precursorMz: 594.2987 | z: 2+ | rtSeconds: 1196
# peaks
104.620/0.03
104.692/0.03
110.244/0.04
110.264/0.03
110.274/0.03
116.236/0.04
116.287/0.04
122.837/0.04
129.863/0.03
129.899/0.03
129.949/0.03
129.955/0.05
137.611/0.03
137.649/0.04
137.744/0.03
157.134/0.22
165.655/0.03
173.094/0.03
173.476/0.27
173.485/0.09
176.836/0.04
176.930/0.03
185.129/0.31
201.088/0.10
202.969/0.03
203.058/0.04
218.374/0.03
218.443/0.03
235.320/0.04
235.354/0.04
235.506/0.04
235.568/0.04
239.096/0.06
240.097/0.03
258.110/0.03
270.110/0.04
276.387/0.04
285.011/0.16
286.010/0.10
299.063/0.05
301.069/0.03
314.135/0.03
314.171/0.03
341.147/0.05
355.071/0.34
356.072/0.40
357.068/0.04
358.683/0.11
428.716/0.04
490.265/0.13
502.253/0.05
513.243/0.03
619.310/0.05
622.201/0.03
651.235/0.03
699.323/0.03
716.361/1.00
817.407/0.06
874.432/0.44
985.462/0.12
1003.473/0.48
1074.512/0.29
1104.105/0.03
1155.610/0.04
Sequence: IAEGTPEEVSR (confidence 0.99)
Modifications: none
Formula: C49H82N14O20
Precursor error: -0.1 ppm
Share of listed intensity explained: 55%
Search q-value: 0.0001
Observed mass: 1186.583 Da
Explained peaks:
490.265	y4
619.310	y5
716.361	y6
358.683	y6^2+
817.407	y7
874.432	y8
1003.473	y9
1074.512	y10
185.129	b2
314.171	b3
428.716	y8-H2O^2+
985.462	y9-H2O
157.134	a2
173.094	AE-CO internal
201.088	AE internal
240.097	AEG-H2O internal
258.110	AEG internal

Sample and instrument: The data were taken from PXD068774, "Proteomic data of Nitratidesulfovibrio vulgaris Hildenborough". Sample species: Nitratidesulfovibrio vulgaris str. Hildenborough. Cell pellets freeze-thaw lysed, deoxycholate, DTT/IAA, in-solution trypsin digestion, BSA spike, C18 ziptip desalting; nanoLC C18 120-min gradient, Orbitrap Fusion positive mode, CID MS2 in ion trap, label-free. Experimental condition: strain: Hildenborough DSM 644; material: whole cell pellet; treatment: no sulfamethoxazole; dose: 0 µM; medium: hydrogen, acetate, sulfate; time: day 31, late stationary phase; extract: tryptic digest of crude extract. Cleavage enzyme: trypsin. Peptides were fragmented with HCD and the spectra were recorded on Orbitrap Fusion.